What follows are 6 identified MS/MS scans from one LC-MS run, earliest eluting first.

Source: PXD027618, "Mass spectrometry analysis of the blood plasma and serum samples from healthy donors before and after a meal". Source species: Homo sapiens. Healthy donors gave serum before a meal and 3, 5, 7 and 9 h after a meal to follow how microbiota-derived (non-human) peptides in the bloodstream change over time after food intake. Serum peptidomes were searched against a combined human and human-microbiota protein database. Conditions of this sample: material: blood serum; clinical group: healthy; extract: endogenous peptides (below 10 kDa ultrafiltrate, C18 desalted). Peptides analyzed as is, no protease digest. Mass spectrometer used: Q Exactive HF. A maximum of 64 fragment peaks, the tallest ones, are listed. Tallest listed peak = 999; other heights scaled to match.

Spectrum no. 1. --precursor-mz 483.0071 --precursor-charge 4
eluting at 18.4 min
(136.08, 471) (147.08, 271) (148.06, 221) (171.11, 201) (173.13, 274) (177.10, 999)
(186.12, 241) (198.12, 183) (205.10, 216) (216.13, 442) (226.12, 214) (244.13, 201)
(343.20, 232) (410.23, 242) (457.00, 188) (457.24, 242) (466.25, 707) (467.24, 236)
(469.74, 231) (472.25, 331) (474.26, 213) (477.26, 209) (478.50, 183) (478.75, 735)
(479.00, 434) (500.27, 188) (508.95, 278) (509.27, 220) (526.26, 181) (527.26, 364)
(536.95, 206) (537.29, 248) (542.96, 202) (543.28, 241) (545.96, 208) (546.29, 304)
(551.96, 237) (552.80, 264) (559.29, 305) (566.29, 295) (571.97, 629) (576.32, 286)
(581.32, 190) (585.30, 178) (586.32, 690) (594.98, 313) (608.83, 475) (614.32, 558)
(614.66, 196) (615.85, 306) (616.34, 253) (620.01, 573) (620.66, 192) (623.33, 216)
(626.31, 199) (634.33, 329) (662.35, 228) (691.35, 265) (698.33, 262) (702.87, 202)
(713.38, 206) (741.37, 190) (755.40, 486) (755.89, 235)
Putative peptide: SKGFGGKYGIDKDKVDKS - fairly confident
Calculated monoisotopic mass: 1928.0003 Da; Protein match: Src substrate cortactin (CTTN, Q14247)
Peaks accounted for: y6+ (691.35), y7++ (410.23), y10++ (552.80), y11++ (634.33), y14++ (755.40), y16+++ (571.97), y17+++ (614.66), b2+ (216.13), b7+ (662.35), b2-H2O+ (198.12), precursor-H2O++++ (478.50), precursor-NH3++++ (478.75), int(DKV) (343.20), imm Y (136.08), precursor-NH3++++ M+1 (479.00)

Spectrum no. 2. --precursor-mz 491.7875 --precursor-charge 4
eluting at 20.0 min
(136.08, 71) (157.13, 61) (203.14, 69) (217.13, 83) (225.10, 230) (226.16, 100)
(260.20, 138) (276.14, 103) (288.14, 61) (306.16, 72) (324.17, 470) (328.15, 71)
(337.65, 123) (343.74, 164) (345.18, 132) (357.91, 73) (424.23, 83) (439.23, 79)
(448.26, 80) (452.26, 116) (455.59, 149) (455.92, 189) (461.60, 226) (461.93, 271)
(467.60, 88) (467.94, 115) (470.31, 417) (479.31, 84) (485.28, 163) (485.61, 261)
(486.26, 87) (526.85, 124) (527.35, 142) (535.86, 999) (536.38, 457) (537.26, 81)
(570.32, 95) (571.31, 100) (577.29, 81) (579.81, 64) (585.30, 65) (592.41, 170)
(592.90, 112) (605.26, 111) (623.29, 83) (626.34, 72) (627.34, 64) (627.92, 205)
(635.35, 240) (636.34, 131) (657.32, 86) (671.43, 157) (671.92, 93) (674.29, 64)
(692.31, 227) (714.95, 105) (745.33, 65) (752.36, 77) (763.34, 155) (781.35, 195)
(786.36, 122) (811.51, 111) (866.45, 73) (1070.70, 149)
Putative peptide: HSVPDSSALPTKRKTVKL - fairly confident
Calculated monoisotopic mass: 1963.1215 Da; Protein match: FH1/FH2 domain-containing protein 1 (FHOD1, Q9Y613)
Peaks accounted for: y2+ (260.20), y9+ (1070.70), y9++ (535.86), y10++ (592.41), y11++ (627.92), y12++ (671.43), y13++ (714.95), b2+ (225.10), b3+ (324.17), b8+ (781.35), y9-H2O++ (526.85), b3-H2O+ (306.16), b6-H2O+ (605.26), b8-H2O+ (763.34), y9-H2O++ M+1 (527.35)

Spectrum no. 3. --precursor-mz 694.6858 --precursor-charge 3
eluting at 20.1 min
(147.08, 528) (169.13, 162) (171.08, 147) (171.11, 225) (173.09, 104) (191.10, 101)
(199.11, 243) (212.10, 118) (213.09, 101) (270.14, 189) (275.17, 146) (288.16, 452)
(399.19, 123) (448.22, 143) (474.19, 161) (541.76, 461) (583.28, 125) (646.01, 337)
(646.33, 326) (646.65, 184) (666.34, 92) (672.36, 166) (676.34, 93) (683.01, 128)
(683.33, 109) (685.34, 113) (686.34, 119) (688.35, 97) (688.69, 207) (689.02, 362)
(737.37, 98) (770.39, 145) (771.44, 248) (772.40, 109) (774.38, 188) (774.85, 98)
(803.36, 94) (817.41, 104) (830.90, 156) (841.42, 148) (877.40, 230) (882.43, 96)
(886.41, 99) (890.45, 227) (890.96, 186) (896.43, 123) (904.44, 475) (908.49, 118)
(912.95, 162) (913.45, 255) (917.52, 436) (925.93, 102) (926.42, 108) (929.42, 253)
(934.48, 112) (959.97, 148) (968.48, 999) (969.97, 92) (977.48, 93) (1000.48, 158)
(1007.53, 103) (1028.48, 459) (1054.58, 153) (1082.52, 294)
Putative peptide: NRNEQESAVHPREIFKQ - fairly confident
Calculated monoisotopic mass: 2081.0402 Da; Protein match: Drebrin-like protein (DBNL, Q9UJU6)
Peaks accounted for: y1+ (147.08), y2+ (275.17), y7+ (917.52), y8+ (1054.58), b8+ (929.42), b9+ (1028.48), b10++ (583.28), b13++ (774.38), b14++ (830.90), b15++ (904.44), b16++ (968.48), b16-NH3++ (959.97), a9+ (1000.48), precursor-H2O+++ (688.69), precursor-NH3+++ (689.02), int(EQES) (474.19)

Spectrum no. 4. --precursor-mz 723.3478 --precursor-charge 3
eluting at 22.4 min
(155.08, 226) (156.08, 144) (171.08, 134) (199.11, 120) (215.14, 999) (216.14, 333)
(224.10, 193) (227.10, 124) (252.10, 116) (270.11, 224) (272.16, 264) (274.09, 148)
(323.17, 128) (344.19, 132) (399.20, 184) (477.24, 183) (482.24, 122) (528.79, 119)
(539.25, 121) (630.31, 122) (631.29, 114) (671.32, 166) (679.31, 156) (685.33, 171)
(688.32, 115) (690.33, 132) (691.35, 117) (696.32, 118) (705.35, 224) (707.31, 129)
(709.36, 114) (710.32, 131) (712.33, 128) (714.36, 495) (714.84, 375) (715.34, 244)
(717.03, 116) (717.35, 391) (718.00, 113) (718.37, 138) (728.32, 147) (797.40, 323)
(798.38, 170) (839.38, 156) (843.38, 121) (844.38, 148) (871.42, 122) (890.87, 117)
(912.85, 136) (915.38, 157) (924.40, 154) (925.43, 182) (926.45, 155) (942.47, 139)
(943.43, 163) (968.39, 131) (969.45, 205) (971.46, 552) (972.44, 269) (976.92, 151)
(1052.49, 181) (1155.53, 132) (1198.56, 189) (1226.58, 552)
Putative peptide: SSPEQRTGQPSAPGDTSVNGPV - fairly confident
Calculated monoisotopic mass: 2167.0142 Da; Protein match: Serine/threonine-protein phosphatase 6 regulatory subunit 3 (PPP6R3, Q5H9R7)
Peaks accounted for: y2+ (215.14), y3+ (272.16), y10+ (942.47), b6+ (685.33), b9+ (971.46), b11+ (1155.53), b12+ (1226.58), y10-NH3+ (925.43), precursor-H2O+++ (717.35), int(PGD) (270.11)

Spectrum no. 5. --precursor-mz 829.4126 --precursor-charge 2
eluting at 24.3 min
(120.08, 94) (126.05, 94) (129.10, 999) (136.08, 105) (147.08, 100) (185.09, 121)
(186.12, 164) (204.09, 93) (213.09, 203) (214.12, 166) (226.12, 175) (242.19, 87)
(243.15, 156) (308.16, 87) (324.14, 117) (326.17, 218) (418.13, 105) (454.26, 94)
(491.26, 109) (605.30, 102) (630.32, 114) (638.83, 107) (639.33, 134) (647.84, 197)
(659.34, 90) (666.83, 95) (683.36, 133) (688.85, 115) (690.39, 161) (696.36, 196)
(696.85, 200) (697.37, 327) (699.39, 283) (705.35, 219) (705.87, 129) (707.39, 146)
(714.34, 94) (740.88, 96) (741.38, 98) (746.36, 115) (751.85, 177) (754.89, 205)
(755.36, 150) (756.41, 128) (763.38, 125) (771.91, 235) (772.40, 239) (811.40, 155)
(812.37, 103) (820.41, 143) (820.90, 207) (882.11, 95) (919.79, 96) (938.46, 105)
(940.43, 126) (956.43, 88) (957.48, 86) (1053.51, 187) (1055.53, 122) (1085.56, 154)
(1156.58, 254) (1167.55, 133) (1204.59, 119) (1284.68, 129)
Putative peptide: DPLKNQDEINKNVM - confident
Calculated monoisotopic mass: 1656.8141 Da; Protein match: Protein TFG (TFG, Q92734)
Peaks accounted for: y4+ (491.26), y5+ (605.30), y11++ (666.83), y13++ (771.91), b2+ (213.09), b3+ (326.17), b4+ (454.26), b6+ (696.36), b7+ (811.40), b8+ (940.43), b9+ (1053.51), b10+ (1167.55), b12++ (705.35), b13++ (754.89), y13-NH3++ (763.38), b3-H2O+ (308.16), b11-H2O++ (639.33), b12-NH3++ (696.85), b13-NH3++ (746.36), a2+ (185.09), precursor-H2O++ (820.41), precursor-NH3++ (820.90)

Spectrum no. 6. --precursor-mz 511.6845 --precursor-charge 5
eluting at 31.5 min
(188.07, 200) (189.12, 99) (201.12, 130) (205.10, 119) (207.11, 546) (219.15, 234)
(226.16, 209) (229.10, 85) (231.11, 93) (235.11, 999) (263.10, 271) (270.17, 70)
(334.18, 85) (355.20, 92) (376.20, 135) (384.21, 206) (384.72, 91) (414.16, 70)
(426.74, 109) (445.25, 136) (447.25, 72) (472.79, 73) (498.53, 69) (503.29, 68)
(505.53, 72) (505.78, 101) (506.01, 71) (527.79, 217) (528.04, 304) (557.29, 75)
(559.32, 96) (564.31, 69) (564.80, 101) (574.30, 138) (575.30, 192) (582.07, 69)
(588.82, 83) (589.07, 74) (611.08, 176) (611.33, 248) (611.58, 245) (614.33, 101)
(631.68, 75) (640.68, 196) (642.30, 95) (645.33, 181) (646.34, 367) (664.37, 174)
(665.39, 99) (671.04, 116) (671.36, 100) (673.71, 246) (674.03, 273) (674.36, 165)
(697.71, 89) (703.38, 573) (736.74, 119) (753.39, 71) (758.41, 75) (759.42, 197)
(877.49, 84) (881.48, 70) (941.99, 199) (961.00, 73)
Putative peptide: ISFVPKETGEHLVHVKKNGQHVA - fairly confident
Calculated monoisotopic mass: 2553.3816 Da; Protein match: Filamin-A (FLNA, P21333)
Peaks accounted for: y2+ (189.12), y7+ (753.39), y8+ (881.48), y10++ (559.32), y12++ (665.39), y16++ (877.49), y17++ (941.99), y18+++ (671.04), y19+++ (703.38), b2+ (201.12)